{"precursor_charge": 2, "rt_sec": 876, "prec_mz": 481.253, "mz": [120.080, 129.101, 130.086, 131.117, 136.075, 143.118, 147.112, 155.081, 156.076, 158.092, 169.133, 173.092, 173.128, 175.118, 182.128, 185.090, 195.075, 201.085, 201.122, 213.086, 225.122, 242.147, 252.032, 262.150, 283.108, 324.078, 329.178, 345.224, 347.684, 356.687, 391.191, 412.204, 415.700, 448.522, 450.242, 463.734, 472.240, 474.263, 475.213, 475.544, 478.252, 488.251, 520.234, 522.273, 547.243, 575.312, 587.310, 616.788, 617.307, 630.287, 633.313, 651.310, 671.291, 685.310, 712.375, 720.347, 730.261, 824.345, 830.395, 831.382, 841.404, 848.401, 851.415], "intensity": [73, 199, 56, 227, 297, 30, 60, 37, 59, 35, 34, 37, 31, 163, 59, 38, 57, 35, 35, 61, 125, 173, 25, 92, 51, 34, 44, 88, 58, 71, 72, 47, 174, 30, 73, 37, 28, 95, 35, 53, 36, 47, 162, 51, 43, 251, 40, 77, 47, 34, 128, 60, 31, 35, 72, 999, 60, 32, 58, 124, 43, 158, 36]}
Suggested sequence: IQSIEESR
Match probability: 99%
Calculated mass: 960.4876 Da
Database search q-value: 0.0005
Precursor neutral mass: 960.491 Da
Assignments:
158.092,y1-NH3
173.128,internal SI-CO
175.118,y1
201.122,internal SI
225.122,b2-NH3
242.147,b2
262.150,y2
329.178,b3
391.191,y3
415.700,y7-H2O 2+
472.240,precursor-H2O 2+
520.234,y4
633.313,y5
720.347,y6
830.395,y7-H2O
831.382,y7-NH3
848.401,y7

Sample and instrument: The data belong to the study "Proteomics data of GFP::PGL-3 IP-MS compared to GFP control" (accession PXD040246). The sample comes from Caenorhabditis elegans. Recorded for this sample: material: embryos; treatment: heat stress (26 °C); extract: GFP-Trap immunoprecipitation. The proteins had been digested by trypsin. MS instrument: Orbitrap Exploris 480 | fragmentation: HCD.